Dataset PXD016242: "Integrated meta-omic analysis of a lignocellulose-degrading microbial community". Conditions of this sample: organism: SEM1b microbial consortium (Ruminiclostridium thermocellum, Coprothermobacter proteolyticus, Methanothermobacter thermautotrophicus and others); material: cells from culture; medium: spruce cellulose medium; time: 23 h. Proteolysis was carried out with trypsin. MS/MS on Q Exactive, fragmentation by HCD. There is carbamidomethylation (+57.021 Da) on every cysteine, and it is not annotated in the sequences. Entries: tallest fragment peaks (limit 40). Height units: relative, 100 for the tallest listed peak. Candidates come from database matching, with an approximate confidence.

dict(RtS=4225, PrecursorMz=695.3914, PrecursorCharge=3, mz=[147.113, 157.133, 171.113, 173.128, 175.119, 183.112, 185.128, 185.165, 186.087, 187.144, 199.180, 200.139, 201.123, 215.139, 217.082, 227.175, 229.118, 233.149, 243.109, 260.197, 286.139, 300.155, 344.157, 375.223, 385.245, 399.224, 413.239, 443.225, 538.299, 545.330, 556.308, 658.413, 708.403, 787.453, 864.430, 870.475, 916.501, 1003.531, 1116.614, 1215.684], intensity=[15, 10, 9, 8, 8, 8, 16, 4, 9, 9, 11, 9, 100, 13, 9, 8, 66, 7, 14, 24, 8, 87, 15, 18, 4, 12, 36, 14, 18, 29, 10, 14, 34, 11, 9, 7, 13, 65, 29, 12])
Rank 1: DIAILTGGQVISEELGLDLK
Estimated confidence: 0.99
Modified residues: none; Calculated mass: 2083.1413 Da; Bond coverage: 13 of 19; From protein: Chaperonin GroEL (groEL, A0A1H2QC50); Position in protein: 289-308; Organism: Tepidimicrobium xylanilyticum; Measured neutral mass: 2083.152 Da; Stretches of unproven order: D1-I2, L5-Q9, G16-L17
Marked peaks:
ion	m/z
a(2)	201.123
b(3)	300.155
b(2)	229.118
y(9)	1003.531
b(4)	413.239
y(10)	1116.614
y(5)	545.330
y(2)	260.197
y(3)	375.223
internal-IA	185.128
internal-TGGQ	344.157
y(1)	147.113
y(6)	658.413
internal-GGQ	243.109
internal-LT	215.139
y(8)	916.501
internal-LGLD	399.224
y(11)	1215.684
y(7)	787.453
internal-IL-28	199.180
internal-IA-28	157.133
internal-GQ	186.087
internal-SE	217.082
internal-LG	171.113
internal-LT-28	187.144
internal-IL	227.175
internal-GLD	286.139
a(4)	385.245